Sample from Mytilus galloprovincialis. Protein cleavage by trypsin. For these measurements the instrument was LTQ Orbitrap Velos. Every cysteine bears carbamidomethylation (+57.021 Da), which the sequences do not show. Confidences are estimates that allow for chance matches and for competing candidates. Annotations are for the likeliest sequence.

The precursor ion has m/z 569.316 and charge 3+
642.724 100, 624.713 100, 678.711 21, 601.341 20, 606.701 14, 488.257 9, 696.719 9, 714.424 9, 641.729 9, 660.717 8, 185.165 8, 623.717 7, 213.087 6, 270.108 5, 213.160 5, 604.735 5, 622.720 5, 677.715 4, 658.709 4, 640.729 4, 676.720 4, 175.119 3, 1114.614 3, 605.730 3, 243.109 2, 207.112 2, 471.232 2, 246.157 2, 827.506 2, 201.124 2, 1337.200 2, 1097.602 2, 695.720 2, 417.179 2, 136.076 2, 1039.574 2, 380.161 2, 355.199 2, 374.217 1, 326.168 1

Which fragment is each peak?
y1 +R	175.119
y2 +A	246.157
y3 +Q	374.217
y4 +N	488.257
y5 +L	601.341
y6 +I	714.424
y7 +I	827.506
y9 +PD	1039.574
b2 +VI	213.160
y4-NH3	471.232
a2	185.165
immonium Y	136.076

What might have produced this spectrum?
VIYSFGPDIILNQAR
Confidence: very high